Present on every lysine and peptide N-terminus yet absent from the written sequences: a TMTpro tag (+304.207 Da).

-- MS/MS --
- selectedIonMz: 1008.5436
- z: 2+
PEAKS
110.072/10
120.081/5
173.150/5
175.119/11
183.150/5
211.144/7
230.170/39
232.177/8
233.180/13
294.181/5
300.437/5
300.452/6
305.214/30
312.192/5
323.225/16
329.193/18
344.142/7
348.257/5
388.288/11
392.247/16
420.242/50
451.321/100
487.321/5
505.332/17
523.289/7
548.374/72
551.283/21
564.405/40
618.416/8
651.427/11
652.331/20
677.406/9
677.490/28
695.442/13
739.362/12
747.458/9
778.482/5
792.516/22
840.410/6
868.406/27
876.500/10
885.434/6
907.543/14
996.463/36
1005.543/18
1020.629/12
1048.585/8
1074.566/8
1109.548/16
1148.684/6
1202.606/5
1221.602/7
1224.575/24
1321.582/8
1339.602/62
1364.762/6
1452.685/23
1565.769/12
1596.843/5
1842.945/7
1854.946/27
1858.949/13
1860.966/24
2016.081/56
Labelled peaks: 451.321 is y1 | 564.405 is y2 | 677.490 is y3 | 792.516 is y4 | 907.543 is y5 | 1020.629 is y6 | 1148.684 is y7 | 1364.762 is y9 | 1596.843 is y11 | 420.242 is b1 | 551.283 is b2 | 652.331 is b3 | 739.362 is b4 | 868.406 is b5 | 996.463 is b6 | 1109.548 is b7 | 1224.575 is b8 | 1339.602 is b9 | 1452.685 is b10 | 1565.769 is b11 | 1321.582 is b9-18 | 392.247 is a1 | 523.289 is a2 | 840.410 is a5 | 2016.081 is prec | 305.214 is intact tag
Peptide: DMTSEQLDDILK (0.99)
Chemical formula: C74[13C]14H148N16[15N]4O30S; Monoisotopic mass: 2015.0742 Da; Share of listed intensity explained: 59%; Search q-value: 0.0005; Protein match: Sodium/potassium-transporting ATPase subunit alpha-1 (ATP1A1, P05023); Taxon: Homo sapiens

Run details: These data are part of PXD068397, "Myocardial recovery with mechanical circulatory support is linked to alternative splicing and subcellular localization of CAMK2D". Sample organism: Homo sapiens. Digested with trypsin. Spectra from Q Exactive HF-X. Fragment m/z values are singly charged equivalents where a charge could be assigned, and as recorded otherwise.